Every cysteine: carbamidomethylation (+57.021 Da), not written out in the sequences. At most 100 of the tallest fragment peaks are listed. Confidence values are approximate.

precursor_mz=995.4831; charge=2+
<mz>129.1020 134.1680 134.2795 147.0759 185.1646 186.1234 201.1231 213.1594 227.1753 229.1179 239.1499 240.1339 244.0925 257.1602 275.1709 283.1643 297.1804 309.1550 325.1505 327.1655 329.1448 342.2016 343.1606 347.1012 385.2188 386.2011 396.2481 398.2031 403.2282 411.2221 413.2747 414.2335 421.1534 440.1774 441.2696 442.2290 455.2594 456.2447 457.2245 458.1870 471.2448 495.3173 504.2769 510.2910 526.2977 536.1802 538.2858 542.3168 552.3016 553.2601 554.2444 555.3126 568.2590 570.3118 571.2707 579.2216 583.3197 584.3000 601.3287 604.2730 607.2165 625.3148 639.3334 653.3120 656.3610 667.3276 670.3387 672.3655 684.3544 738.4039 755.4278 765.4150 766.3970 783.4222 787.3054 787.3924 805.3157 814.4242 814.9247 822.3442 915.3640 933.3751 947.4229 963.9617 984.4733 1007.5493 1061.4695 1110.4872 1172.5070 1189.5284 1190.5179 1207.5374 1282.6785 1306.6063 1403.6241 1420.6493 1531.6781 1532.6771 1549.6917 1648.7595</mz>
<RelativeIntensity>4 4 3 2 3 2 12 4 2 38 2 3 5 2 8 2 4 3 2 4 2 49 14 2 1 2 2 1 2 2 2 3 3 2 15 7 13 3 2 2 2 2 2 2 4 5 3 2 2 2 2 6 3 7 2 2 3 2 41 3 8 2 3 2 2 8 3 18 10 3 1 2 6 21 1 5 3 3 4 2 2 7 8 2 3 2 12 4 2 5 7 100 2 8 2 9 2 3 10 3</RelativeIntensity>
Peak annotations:
1207.5374  y_10
342.2016  b_3
601.3287  y_5
229.1179  b_2
783.4222  b_7
672.3655  y_6
441.2696  b_4
343.1606  internal VEN
455.2594  internal PTQK
201.1231  a_2
684.3544  b_6
1549.6917  y_13
1420.6493  y_12
607.2165  internal PYCDA
275.1709  y_2
1306.6063  y_11
667.3276  b_6-17
947.4229  y_8
570.3118  b_5
1190.5179  y_10-17
442.2290  internal VENV
766.3970  b_7-17
536.1802  internal PYCD
1189.5284  y_10-18
244.0925  internal EN
787.3924  y_7
327.1655  internal PTQ
213.1594  internal LV
1110.4872  y_9
185.1646  internal LV-28
604.2730  y_10^2
1532.6771  y_13-17
1648.7595  y_14
421.1534  internal PYC
583.3197  y_5-18
309.1550  internal PTQ-18
456.2447  internal LVEN
403.2282  y_3
257.1602  y_2-18
584.3000  y_5-17
1531.6781  y_13-18
542.3168  a_5
552.3016  b_5-18
504.2769  y_4
386.2011  y_3-17
413.2747  a_4
1403.6241  y_12-17
656.3610  a_6
227.1753  internal LL
765.4150  b_7-18
347.1012  internal CDA
325.1505  internal VEN-18
147.0759  y_1
755.4278  a_7
385.2188  y_3-18
398.2031  internal APTQ
Plausible peptides:
1. DLLVENVPYCDAPTQKQ (prob. 0.99)
Modifications: only the fixed ones
Theoretical neutral mass: 1988.9513 Da
Precursor error: +0.2 ppm
Matched intensity: 80%
Precursor neutral mass: 1988.952 Da
Order taken from the database: D1-L2

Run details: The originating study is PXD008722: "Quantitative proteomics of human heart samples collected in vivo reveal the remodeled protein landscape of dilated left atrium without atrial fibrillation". The sample was prepared from Homo sapiens. Sample details: material: right atrium biopsy; clinical group: mitral valve regurgitation; fraction: 2. The proteins had been digested by trypsin. Spectra were acquired by HCD fragmentation; the instrument was Q Exactive.